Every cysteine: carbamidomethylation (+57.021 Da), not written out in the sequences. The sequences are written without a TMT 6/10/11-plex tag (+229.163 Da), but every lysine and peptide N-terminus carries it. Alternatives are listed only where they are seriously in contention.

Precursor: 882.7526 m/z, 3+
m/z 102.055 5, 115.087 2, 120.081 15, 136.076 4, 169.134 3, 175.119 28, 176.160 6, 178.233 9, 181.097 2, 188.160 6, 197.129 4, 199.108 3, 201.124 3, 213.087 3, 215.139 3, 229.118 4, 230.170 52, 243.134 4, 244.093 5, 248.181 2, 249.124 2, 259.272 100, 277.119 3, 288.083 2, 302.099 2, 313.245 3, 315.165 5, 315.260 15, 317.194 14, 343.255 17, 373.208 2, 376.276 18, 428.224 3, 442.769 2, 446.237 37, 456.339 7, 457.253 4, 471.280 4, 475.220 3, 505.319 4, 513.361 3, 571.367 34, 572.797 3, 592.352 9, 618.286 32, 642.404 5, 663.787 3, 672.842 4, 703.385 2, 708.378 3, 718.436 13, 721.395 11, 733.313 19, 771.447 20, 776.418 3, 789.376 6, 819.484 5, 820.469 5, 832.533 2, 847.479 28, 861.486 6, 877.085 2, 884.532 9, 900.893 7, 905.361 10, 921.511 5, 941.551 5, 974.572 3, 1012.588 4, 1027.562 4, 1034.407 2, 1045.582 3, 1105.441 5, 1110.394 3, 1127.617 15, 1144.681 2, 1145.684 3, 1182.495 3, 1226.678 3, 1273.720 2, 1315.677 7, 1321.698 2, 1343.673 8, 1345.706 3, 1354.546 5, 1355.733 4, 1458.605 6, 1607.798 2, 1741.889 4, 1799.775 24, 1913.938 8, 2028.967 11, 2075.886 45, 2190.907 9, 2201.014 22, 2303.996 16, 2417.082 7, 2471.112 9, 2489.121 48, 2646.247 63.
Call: ILDFEPTFEVVAEGDDGDEAAR, carrying a sodium ion in place of a proton (+21.982 Da) at an undetermined site [probable, 90%]
Explained peaks:
y1: 175.119
y3: 317.194
y4: 446.237
y6: 618.286
y7: 733.313
y9: 905.361
y10: 1034.407
y11: 1105.441
y17: 1799.775
y19: 2075.886
y20: 2190.907
y21: 2303.996
b1: 343.255
b2: 456.339
b3: 571.367
b4: 718.436
b5: 847.479
b7: 1045.582
b9: 1343.673
b13: 1741.889
b15: 1913.938
b16: 2028.967
b18: 2201.014
y4-H2O: 428.224
b7-H2O: 1027.562
a1: 315.260
a5: 819.484
a9: 1315.677
precursor-NH3+++: 877.085
precursor: 2646.247
int(PT-H2O): 181.097
int(PT): 199.108
int(LD-CO): 201.124
int(LD): 229.118
int(TF): 249.124
int(FE): 277.119
int(GDD): 288.083
int(EGD): 302.099
int(FEPT): 475.220
Imm-E: 102.055
Imm-F: 120.081
whole tag: 230.170

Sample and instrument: Taxonomy: Bacillus subtilis PY79. Sample conditions: strain: PY79; material: mature spores; extract: high pH reversed-phase peptide fraction; fraction: 1. Proteins were cut into peptides with trypsin. These spectra were measured on Orbitrap Fusion.